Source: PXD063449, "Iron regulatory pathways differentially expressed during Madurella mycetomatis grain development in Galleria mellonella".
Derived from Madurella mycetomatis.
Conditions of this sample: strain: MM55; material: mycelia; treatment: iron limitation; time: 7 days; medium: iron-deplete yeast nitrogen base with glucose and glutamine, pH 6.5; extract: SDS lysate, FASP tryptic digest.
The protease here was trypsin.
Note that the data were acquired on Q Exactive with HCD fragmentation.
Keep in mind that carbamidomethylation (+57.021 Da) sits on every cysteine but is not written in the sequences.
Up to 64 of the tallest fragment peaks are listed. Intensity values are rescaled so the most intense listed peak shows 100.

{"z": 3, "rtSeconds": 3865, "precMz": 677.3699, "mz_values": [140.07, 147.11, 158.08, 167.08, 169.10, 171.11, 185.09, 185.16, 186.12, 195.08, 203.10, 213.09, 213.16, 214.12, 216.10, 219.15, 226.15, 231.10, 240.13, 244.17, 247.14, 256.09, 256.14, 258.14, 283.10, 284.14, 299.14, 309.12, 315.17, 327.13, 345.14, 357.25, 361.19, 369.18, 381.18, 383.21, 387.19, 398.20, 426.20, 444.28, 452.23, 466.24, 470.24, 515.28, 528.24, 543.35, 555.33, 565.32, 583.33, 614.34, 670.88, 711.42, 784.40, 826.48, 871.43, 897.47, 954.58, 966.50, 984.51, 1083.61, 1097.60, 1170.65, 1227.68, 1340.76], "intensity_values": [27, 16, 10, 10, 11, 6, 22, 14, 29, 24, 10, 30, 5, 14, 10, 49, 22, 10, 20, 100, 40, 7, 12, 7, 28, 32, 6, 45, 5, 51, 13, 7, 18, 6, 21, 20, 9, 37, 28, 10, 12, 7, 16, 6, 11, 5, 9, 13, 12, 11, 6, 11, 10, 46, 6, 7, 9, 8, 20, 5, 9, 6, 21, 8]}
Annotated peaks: 147.11 = y(1) +K; 244.17 = y(2) +P; 357.25 = y(3) +L; 444.28 = y(4) +S; 543.35 = y(5) +V; 826.48 = y(7) +PW; 954.58 = y(8) +K; 1170.65 = y(10) +SE; 1227.68 = y(11) +G; 614.34 = y(11)++; 1340.76 = y(12) +I; 670.88 = y(12)++; 231.10 = b(2) +ET; 345.14 = b(3) +N; 226.15 = y(2)-H2O; 711.42 = y(6)-H2O; 213.09 = b(2)-H2O; 327.13 = b(3)-H2O; 426.20 = b(4)-H2O; 203.10 = a(2); 240.13 = int. IGS-H2O; 258.14 = int. IGS; 315.17 = int. TNV; 361.19 = int. NVF; 383.21 = int. PWV; 387.19 = int. IGSE; 470.24 = int. PWVS; 583.33 = int. PWVSL
Shortlist:
  ETNVFVIGSEKPWVSLPK, 0.99
Modifications: none
Chemical formula: C95H148N22O27
Error: -0.3 ppm
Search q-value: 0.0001
Observed mass: 2029.088 Da
Order taken from the database: E1-T2, V4-V6, S9-E10, P12-W13